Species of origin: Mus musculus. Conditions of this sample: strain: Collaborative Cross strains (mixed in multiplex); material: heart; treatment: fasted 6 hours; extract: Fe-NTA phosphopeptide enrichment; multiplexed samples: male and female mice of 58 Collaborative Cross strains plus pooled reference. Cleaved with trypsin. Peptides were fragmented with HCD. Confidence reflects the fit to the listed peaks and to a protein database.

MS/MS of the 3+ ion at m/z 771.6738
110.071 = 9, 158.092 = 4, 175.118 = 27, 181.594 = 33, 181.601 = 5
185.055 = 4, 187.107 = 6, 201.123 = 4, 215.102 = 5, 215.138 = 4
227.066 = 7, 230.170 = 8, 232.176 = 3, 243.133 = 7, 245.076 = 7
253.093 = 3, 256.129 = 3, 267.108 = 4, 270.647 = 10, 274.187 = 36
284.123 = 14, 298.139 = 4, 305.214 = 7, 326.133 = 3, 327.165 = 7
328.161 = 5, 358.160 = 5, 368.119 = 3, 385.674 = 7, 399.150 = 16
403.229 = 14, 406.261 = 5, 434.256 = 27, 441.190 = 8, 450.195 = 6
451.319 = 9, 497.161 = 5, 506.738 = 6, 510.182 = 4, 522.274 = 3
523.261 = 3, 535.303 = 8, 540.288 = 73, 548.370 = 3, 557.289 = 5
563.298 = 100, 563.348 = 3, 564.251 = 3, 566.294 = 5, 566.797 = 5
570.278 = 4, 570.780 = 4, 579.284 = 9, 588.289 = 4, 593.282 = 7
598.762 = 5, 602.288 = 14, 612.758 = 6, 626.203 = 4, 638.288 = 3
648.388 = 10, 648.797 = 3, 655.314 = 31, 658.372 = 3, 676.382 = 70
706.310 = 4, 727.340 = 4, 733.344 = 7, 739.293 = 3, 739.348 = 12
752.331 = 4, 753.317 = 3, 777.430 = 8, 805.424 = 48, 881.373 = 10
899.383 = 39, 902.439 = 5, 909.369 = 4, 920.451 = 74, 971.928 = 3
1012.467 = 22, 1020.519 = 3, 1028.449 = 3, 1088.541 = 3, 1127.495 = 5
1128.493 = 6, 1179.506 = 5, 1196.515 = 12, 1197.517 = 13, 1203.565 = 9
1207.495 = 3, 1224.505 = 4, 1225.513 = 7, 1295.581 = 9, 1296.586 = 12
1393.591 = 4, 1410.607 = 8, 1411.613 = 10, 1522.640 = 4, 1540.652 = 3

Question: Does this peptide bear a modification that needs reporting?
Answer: Yep: a TMTpro tag on the N-terminus and phosphorylation on S7.

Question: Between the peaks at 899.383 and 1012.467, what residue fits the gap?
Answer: The residue mass of leucine or isoleucine (L/I) is 113.084, which matches the gap of 113.084.

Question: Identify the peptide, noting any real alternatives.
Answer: [+304.2071]-EELEDVS[+79.9663]DLEDDHEVR
Match confidence: 0.99

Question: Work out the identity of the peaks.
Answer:
| m/z | ion |
|---|---|
| 110.071 | Imm-H |
| 158.092 | y1-NH3+ |
| 175.118 | y1+ |
| 187.107 | internal-DV-CO |
| 215.102 | internal-DV |
| 215.138 | internal-EL-CO |
| 227.066 | internal-ED-H2O |
| 243.133 | internal-EL |
| 245.076 | internal-ED |
| 253.093 | internal-DH |
| 267.108 | internal-HE |
| 270.647 | y4++ |
| 274.187 | y2+ |
| 305.214 | cleaved tag |
| 328.161 | y5++ |
| 358.160 | internal-LED |
| 368.119 | internal-DDH |
| 385.674 | y6++ |
| 403.229 | y3+ |
| 406.261 | a1+ |
| 434.256 | b1+ |
| 441.190 | y7-H2O++ |
| 450.195 | y7++ |
| 497.161 | internal-EDDH |
| 506.738 | y8++ |
| 522.274 | y4-H2O+ |
| 523.261 | y4-NH3+ |
| 535.303 | a2+ |
| 540.288 | y4+ |
| 563.298 | b2+ |
| 564.251 | y9++ |
| 598.762 | y10-H3PO4++ |
| 638.288 | y5-NH3+ |
| 648.388 | a3+ |
| 655.314 | y5+ |
| 658.372 | b3-H2O+ |
| 676.382 | b3+ |
| 752.331 | y6-H2O+ |
| 753.317 | y6-NH3+ |
| 777.430 | a4+ |
| 805.424 | b4+ |
| 881.373 | y7-H2O+ |
| 899.383 | y7+ |
| 902.439 | b5-H2O+ |
| 920.451 | b5+ |
| 1012.467 | y8+ |
| 1088.541 | b7-H3PO4+ |
| 1127.495 | y9+ |
| 1128.493 | y9+ M+1 |
| 1196.515 | y10-H3PO4+ |
| 1197.517 | y10-H3PO4+ M+1 |
| 1203.565 | b8-H3PO4+ |
| 1295.581 | y11-H3PO4+ |
| 1296.586 | y11-H3PO4+ M+1 |
| 1410.607 | y12-H3PO4+ |
| 1411.613 | y12-H3PO4+ M+1 |

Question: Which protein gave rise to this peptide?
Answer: Catenin alpha-3 (Ctnna3, Q65CL1), residues 631 to 646.

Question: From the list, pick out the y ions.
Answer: y1, y2, y3, y4, y5, y6, y7, y8 and y9.